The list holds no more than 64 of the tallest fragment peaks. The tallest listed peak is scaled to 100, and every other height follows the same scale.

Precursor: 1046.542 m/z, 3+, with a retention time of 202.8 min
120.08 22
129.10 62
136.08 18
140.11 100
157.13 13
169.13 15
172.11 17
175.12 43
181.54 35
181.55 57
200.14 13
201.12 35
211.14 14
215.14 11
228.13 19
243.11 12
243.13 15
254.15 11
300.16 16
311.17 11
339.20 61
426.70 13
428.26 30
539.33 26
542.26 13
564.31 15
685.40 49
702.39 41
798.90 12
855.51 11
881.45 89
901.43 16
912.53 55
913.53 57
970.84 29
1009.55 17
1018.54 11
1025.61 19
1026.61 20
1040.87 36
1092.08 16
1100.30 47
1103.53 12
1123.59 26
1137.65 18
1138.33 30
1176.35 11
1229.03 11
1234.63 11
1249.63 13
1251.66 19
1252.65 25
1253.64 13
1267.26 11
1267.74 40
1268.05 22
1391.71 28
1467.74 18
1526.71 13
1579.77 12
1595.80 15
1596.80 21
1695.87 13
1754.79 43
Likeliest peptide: EVKGDLENAFLNLVQCIQNKPLYFADR
Match confidence: 0.90
Mods: none | Molecular formula: C141H221N37O42S | Theoretical neutral mass: 3136.6016 Da | Share of listed intensity explained: 28% | Bonds covered: 8 of 26 | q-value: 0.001 | Source protein: Annexin A2 (ANXA2, P07355) | Position in protein: 247-273 | Species: Homo sapiens | Neutral mass: 3136.604 Da
Peak labels: y1 (175.12), y7 (881.45), y8 (1009.55), y9 (1123.59), y10 (1251.66), y12 (1467.74), y13 (1595.80), b10 (1103.53), y10-NH3 (1234.63), b3-H2O (339.20), a2 (201.12), parent-NH3(3+) (1040.87), Imm-F (120.08), Imm-Y (136.08), y10 13C (1252.65), y13 13C (1596.80)

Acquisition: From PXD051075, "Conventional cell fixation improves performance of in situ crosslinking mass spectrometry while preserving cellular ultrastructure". Organisms in this study: Escherichia coli and Homo sapiens. Sample details: strain: A549; material: cells; treatment: 4% formaldehyde fixation; dose: 1 mM labeling reagent; time: 30 min labeling; medium: Ham's F-12K with 10% FBS. enzyme=trypsin. Data were collected with HCD fragmentation on Orbitrap Eclipse.